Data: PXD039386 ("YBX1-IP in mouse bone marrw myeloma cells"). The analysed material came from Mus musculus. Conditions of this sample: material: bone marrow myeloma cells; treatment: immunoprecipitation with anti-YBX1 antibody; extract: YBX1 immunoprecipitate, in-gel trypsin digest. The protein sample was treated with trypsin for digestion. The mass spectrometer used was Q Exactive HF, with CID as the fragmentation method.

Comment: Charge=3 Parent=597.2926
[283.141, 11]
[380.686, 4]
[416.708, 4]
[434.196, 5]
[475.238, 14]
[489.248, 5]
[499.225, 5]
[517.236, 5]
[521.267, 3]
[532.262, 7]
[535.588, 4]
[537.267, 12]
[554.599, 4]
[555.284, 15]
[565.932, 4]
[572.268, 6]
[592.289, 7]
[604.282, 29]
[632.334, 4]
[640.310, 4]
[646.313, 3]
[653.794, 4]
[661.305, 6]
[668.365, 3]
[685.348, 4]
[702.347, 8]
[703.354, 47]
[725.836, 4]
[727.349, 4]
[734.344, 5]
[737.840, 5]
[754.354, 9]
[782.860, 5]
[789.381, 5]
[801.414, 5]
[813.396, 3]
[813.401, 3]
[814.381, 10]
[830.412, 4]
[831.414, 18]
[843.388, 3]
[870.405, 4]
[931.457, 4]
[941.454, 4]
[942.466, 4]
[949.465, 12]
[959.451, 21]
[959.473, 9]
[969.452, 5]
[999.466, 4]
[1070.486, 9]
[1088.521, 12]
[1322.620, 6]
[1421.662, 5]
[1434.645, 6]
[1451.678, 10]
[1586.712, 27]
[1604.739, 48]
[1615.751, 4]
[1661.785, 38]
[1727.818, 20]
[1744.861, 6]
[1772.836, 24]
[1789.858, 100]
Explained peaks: 475.238 [y3], 604.282 [y4], 703.354 [y5], 831.414 [y6], 1088.521 [y8], 1322.620 [y10], 725.836 [y11²⁺], 754.354 [y12²⁺], 1604.739 [y13], 535.588 [y13³⁺], 555.284 [b5], 702.347 [b6], 830.412 [b7], 959.451 [b8], 1615.751 [b13], 685.348 [y5-H2O], 813.401 [y6-H2O], 814.381 [y6-NH3], 1586.712 [y13-H2O], 813.396 [b7-NH3], 941.454 [b8-H2O], 1070.486 [b9-NH3], 931.457 [a8], 1789.858 [parent], 283.141 [internal-PGQ], 517.236 [internal-PGQSF], 942.466 [b8-H2O M+1]
Leading candidate: [+57.0215]-KPGQSFQEQVEHYR
Estimated confidence: moderate, 65%
Next best: K[+57.0215]PGQSFQEQVEHYR (very low, 10%)